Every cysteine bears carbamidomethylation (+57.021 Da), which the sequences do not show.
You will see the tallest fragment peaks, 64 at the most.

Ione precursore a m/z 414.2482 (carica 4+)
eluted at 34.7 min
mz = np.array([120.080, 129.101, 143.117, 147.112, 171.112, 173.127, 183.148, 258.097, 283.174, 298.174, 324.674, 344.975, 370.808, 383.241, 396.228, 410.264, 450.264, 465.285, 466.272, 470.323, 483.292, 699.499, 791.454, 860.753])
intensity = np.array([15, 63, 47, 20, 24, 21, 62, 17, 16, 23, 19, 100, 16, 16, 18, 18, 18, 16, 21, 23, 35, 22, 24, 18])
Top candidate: GKPISPIAVSLAHHVK (90%)
Elemental formula: C76H128N22O19; Monoisotopic mass: 1652.9726 Da; Precursor mass error: -5.4 ppm; Cleavages seen: 5 of 15; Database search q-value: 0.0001; Taxon: Nitrospira moscoviensis; Precursor neutral mass: 1652.964 Da; Order not shown by the fragments: G1-P3, I4-S5, P6-V9, S10-H13, H14-V15
Marked peaks:
- y1, 147.112
- y3, 383.241
- y7, 791.454
- y7++, 396.228
- b3, 283.174
- b5, 483.292
- y1-H2O, 129.101
- b5-H2O, 465.285
- b5-NH3, 466.272
- int(PIS), 298.174

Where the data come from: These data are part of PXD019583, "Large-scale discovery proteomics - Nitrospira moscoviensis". Organism: Nitrospira moscoviensis. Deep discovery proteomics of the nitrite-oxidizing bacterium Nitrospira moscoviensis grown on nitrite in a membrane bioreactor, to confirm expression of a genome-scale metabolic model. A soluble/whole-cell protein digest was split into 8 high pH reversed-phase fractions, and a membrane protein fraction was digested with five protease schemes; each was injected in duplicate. Sample details: run type: fraction series; strain: M-1; genome: NZ_CP011801.1; material: cells; medium: NOB mineral salts medium with nitrite; setting: membrane bioreactor, steady state; extract: soluble protein fraction, high pH reversed-phase fractionated; fraction: high pH fraction 7. The digesting enzyme was trypsin. Tandem mass spectra were obtained on Q Exactive.